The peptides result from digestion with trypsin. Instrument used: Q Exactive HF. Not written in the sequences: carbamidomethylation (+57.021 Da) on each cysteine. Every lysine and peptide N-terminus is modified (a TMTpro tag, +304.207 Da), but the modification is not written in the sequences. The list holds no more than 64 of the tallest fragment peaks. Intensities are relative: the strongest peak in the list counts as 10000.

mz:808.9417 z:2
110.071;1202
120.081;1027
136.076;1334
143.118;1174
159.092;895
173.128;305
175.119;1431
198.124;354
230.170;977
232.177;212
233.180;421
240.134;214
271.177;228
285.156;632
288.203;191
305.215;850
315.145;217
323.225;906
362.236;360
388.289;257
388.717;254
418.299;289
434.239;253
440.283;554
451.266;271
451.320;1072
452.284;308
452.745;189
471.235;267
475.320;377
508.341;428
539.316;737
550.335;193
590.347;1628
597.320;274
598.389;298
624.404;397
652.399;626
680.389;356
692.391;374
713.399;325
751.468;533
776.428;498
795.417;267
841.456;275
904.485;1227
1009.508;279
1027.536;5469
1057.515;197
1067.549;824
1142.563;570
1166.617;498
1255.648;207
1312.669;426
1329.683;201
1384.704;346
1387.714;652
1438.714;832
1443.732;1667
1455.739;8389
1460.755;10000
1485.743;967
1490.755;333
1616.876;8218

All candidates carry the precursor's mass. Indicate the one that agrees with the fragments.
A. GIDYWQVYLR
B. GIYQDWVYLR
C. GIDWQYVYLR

Answer: C
Ion types: b and y; matched: 13 for A, 11 for B and 17 for C.

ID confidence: 0.99
Annotated peaks:
parent	1616.876
y7	1027.536
b3	590.347
y1	175.119
imm(Y)	136.076
b5	904.485
imm(W)	159.092
whole tag	305.215
b6	1067.549
y8	1142.563
b4	776.428
b7	1166.617
b2	475.320
b1	362.236
y5	713.399
y6	841.456
y3	451.266
y3-17	434.239
y2-17	271.177
y9	1255.648
b8	1329.683
y4	550.335
y2	288.203